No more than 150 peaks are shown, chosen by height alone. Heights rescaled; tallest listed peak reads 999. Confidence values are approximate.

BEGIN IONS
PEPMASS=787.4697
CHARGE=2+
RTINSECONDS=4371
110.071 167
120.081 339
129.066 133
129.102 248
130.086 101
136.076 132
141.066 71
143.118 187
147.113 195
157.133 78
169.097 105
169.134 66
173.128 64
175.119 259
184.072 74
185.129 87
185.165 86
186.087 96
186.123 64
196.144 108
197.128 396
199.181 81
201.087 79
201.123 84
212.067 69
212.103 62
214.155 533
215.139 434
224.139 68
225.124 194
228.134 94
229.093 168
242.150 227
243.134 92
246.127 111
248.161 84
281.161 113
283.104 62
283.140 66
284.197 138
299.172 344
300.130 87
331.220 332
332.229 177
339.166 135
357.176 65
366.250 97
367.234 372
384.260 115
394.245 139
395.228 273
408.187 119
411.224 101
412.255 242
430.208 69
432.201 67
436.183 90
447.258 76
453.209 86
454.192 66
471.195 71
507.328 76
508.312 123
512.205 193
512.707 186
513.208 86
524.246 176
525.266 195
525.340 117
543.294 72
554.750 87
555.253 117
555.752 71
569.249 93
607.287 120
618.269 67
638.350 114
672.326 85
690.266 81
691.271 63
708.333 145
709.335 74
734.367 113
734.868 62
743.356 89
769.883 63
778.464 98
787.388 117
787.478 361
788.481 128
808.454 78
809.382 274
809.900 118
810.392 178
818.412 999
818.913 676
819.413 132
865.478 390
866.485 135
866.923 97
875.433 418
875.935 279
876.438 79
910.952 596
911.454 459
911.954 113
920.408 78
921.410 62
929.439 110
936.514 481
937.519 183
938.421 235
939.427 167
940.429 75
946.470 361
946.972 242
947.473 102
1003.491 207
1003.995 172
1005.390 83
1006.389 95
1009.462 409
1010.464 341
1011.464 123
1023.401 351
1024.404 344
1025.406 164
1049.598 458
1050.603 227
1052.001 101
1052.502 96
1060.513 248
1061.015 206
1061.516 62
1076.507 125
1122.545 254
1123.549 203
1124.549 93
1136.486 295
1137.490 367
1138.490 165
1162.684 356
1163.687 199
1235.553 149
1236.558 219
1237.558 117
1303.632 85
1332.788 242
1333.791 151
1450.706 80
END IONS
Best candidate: QIGIILAGGLLNYTK
Confidence in the match: very high
Modifications: none
Explained intensity: 27%
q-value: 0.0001
From protein: Aconitate hydratase (GQ588_09295, A0A857DHP5)
Organism: Dehalobacter restrictus
Order not shown by the fragments: Q1-I2, G9-L10
Fragment ions: 214.16: a2 | 936.51: y9 | 1049.60: y10 | 865.48: y8 | 1162.68: y11 | 299.17: b3 | 395.23: b4-NH3 | 129.10: y1-H2O | 412.26: b4 | 1332.79: y13 | 1050.60: y10 iso1 | 242.15: b2 | 1163.69: y11 iso1 | 147.11: y1 | 525.27: y4 | 225.12: b2-NH3 | 937.52: y9 iso1 | 1333.79: y13 iso1 | 394.25: b4-H2O | 284.20: int. IGI | 866.49: y8 iso1 | 136.08: Y immonium | 508.31: b5-NH3 | 525.34: b5 | 384.26: a4 | 638.35: y5 | 281.16: b3-H2O | 130.09: y1-NH3 | 411.22: y3 | 778.46: precursor-H2O^2 | 186.09: int. AGG | 228.13: int. GGL | 248.16: y2 | 808.45: y7 | 507.33: b5-H2O | 224.14: b2-H2O

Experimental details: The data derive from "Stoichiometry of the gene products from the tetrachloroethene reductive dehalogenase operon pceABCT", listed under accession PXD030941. This one is from Dehalobacter restrictus. Peptides were produced with trypsin as the protease. Tandem mass spectra were obtained on Orbitrap Exploris 480 by means of HCD fragmentation.